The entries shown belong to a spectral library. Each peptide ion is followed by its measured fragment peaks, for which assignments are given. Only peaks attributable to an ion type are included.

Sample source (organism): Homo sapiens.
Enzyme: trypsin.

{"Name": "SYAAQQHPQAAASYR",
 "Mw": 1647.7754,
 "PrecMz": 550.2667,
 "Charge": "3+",
 "mz": [223.105,251.098,257.125,322.139,399.197,425.216,432.218,442.208,492.246,496.254,497.221,500.751,521.257,556.272,564.774,567.293,619.800,620.299,621.294,628.805,638.322,656.316,664.329,691.344,699.849,766.379,845.423,863.433,1000.500,1128.554],
 "intensity": [30,9,6,14,5,4,11,4,7,11,3,16,3,10,7,6,12,29,4,18,10,4,61,6,100,7,5,75,18,13],
 "assignment": ["a2+","b2+","int. QQ","b3+","int. AAQQ","y3+","y8++","b8++","y9-NH3++","y4+","b9-H2O++","y9++","y14+++","y10-NH3++","y10++","y5+","y11-H2O++","y11-NH3++","y6-NH3+","y11++","y6+","b13++","y12++","y13-NH3++","y13++","y7+","y8-H2O+","y8+","y9+","y10+"]}
Estimated confidence: 99%

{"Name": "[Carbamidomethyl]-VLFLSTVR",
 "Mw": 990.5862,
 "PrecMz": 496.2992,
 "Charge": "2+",
 "mz": [242.183,257.160,270.184,274.184,288.156,375.233,462.265,557.342,575.350,617.365,704.406,705.388,722.420,835.500],
 "intensity": [20,2,4,6,4,3,17,3,30,5,4,2,100,29],
 "assignment": ["a2+","y2-NH3+","b2+","y2+","int. STV","y3+","y4+","y5-H2O+","y5+","b5+","y6-H2O+","y6-NH3+","y6+","y7+"]}
Estimated confidence: 90%

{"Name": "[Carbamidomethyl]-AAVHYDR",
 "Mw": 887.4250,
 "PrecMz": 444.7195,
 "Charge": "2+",
 "mz": [200.101,237.133,273.121,273.133,295.635,301.129,336.161,345.170,380.693,436.181,436.211,436.226,453.210,572.254,573.241,590.266,689.338,714.316,760.373],
 "intensity": [2,9,3,5,29,5,5,7,6,7,3,6,37,5,18,100,68,4,42],
 "assignment": ["b2+","int. VH","y2-NH3+","int. HY-CO","y4++","int. HY","y5-H2O++","y5++","y6++","y3-NH3+","p-NH3++","b4+","y3+","y4-H2O+","y4-NH3+","y4+","y5+","b6+","y6+"]}
Estimated confidence: 85%